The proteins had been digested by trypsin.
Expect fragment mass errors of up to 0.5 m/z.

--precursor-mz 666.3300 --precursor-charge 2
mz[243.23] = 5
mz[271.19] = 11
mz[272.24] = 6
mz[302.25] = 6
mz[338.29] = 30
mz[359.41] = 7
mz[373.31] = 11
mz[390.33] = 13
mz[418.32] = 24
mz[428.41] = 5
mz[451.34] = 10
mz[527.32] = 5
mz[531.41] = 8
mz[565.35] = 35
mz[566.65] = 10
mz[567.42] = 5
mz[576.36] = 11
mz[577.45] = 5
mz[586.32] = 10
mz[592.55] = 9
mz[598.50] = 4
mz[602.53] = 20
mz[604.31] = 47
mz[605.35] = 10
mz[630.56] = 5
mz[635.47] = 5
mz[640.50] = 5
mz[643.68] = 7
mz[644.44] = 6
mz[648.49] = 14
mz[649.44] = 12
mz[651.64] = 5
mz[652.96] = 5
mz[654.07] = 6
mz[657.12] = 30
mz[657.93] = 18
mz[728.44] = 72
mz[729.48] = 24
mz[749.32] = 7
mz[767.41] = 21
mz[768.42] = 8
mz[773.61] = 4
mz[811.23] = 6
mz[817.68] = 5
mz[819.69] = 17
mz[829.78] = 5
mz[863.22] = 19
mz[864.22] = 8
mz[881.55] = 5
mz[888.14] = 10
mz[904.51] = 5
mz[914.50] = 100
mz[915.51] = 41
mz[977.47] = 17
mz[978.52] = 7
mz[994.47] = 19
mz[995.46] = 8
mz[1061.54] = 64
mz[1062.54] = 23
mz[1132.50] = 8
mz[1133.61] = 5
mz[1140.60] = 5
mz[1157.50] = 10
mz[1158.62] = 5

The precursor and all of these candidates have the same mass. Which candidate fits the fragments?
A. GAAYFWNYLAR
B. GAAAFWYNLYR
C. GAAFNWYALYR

It's B: GAAAFWYNLYR. Matches (b and y ions) = 5 for A, 17 for B and 8 for C.

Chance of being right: 99%
Explained peaks:
338.29: y2
451.34: y3
565.35: y4
728.44: y5
914.50: y6
1061.54: y7
531.41: y7^2
1132.50: y8
602.53: y9^2
271.19: b4
418.32: b5
604.31: b6
767.41: b7
881.55: b8
994.47: b9
1157.50: b10
586.32: b6-H2O
749.32: b7-H2O
977.47: b9-NH3
1140.60: b10-NH3
243.23: a4
576.36: a6
605.35: b6+i
729.48: y5+i
768.42: b7+i
915.51: y6+i
978.52: b9-NH3+i
995.46: b9+i
1062.54: y7+i
1133.61: y8+i
1158.62: b10+i